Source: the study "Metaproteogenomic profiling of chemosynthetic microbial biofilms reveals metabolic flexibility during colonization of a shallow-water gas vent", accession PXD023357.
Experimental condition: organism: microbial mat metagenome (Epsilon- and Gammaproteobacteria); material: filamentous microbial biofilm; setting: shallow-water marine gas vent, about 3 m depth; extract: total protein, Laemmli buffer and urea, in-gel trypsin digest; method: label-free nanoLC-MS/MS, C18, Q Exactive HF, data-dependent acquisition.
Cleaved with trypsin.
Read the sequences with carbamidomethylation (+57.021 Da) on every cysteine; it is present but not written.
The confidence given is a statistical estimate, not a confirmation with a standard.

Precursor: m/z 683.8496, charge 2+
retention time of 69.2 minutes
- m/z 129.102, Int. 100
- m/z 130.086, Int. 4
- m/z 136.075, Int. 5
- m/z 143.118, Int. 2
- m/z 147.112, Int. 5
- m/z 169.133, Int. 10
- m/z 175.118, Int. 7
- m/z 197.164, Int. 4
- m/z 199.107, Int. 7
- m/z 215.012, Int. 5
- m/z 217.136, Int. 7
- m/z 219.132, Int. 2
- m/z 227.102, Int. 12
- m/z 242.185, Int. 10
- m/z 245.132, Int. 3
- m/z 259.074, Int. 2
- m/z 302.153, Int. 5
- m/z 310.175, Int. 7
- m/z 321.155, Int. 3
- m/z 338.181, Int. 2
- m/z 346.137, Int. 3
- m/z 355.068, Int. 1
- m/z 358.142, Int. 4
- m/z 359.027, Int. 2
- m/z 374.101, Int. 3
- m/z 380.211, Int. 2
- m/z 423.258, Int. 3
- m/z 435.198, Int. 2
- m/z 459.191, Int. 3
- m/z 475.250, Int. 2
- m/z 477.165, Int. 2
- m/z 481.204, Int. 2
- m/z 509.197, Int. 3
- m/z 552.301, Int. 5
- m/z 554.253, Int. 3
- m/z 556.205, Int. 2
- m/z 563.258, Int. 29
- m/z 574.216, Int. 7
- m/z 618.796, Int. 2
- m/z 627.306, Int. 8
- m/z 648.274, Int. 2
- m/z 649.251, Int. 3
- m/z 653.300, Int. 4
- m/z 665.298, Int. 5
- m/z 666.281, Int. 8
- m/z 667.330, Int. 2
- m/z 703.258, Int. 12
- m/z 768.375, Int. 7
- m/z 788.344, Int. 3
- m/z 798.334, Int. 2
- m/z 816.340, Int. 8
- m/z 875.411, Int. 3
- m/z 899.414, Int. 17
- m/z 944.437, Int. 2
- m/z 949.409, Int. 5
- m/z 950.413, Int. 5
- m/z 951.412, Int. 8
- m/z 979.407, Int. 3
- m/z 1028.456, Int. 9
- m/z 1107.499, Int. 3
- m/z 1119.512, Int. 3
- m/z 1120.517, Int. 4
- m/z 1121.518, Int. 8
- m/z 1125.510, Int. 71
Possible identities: {"IKPEMTDEIYK": "confident, 99%"}
Formula: C61H99N13O20S
Calculated mass: 1365.6850 Da
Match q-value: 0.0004
Precursor neutral mass: 1365.685 Da
Stretches of unproven order: none
Fragment ions: y1 147.112; y2 310.175; y3 423.258; y4 552.301; y5 667.330; y6 768.375; y7 899.414; y8 1028.456; y9 1125.510; y9 2+ 563.258; y10 2+ 627.306; b2 242.185; b8 944.437; y1-H2O 129.102; y1-NH3 130.086; y9-H2O 1107.499; y9-H2O 2+ 554.253; y10-NH3 2+ 618.796; int PEM 358.142; int PEMT 459.191; int EMTD 477.165; int PEMTD 574.216; int PEMTDE 703.258; Y immonium 136.075